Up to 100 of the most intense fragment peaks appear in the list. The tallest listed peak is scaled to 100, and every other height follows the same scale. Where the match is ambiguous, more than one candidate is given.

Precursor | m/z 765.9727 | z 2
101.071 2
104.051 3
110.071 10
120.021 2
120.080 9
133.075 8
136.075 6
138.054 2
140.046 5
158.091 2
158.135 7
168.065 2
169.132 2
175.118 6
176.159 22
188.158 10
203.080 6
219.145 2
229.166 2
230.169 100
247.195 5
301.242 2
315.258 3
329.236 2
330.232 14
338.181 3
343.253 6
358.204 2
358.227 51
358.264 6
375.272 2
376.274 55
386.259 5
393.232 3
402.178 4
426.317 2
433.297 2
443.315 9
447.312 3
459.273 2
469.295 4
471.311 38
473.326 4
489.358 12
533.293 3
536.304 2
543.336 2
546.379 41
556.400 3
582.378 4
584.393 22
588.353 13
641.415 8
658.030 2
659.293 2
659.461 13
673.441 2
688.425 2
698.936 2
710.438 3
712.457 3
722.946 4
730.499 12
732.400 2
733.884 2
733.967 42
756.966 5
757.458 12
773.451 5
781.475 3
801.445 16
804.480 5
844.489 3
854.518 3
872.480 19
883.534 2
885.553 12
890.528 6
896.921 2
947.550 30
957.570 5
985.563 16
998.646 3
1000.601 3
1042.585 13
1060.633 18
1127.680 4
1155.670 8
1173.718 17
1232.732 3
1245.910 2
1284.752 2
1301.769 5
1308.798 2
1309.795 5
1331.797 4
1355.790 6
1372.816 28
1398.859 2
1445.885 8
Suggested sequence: [TMT6plex]-QLLGC[Carbamidomethyl]AIGIK[TMT6plex] (high)
PTMs: a TMT 6/10/11-plex tag on the N-terminus, carbamidomethylation on C5 and a TMT 6/10/11-plex tag on K10 | Chemical formula: C63[13C]8H125N15[15N]2O17S | Monoisotopic mass: 1529.9369 Da | Explained intensity: 62% | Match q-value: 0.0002 | Protein match: Rab GTPase-activating protein 1 (NEMVEDRAFT_v1g192360, A7SQA7) | Species: Nematostella vectensis | Stretches of unproven order: none
Fragment matches:
ion	m/z
whole tag	230.169
y1	376.274
b1	358.227
y3	546.379
b2	471.311
y7	947.550
b3	584.393
b6	872.480
y8	1060.633
y9	1173.718
b5	801.445
b7	985.563
a1	330.232
b8	1042.585
y4	659.461
precursor-NH3++	757.458
y2	489.358
y5	730.499
a2	443.315
b4	641.415
b9	1155.670
y6	890.528
y1-H2O	358.264
a7	957.570
a5	773.451
precursor-H2O++	756.966
a9	1127.680
internal-LGC[Carbamidomethyl]A	402.178
a6	844.489
a3	556.400
imm(Q)	101.071

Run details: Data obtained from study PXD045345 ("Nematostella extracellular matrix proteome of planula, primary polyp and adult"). Sample organism: Nematostella vectensis. Conditions of this sample: material: decellularized mesoglea (extracellular matrix). Proteins were cut into peptides with trypsin. Acquisition was done on Q Exactive.